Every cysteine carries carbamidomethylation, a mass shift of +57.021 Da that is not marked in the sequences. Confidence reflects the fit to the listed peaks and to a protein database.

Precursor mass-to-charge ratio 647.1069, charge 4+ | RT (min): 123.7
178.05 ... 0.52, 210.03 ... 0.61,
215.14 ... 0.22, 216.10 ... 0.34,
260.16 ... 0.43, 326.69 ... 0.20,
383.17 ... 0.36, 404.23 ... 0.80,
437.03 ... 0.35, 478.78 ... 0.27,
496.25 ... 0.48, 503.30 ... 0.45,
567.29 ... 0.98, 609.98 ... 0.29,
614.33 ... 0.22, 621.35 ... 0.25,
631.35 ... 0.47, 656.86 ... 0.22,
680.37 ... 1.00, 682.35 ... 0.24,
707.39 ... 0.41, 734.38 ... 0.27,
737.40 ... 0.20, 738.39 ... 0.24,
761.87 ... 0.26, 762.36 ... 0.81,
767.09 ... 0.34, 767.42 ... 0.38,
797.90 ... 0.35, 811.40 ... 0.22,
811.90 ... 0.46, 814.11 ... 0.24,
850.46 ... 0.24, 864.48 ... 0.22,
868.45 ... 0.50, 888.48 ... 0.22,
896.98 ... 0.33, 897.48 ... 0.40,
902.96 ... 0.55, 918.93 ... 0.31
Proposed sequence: STHGLAILGPENPKIAKDPSWIIQ
How sure: fairly high, 90%
Formula: C118H189N31O34
Monoisotopic mass: 2584.4013 Da
Precursor mass error: -1.1 ppm
Matched intensity: 28%
Protein: Presequence protease, mitochondrial (PITRM1, Q5JRX3)
Neutral mass: 2584.398 Da
Fragment assignments: 260.16 = y2, 383.17 = b4, 496.25 = b5, 567.29 = b6, 680.37 = b7, 738.39 = b21+++, 888.48 = y16-NH3++, 896.98 = y16++, 897.48 = y16++ M+1

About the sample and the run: Species in the dataset: Homo sapiens and Mus musculus. Digestion was done with trypsin. For these measurements the instrument was Q Exactive.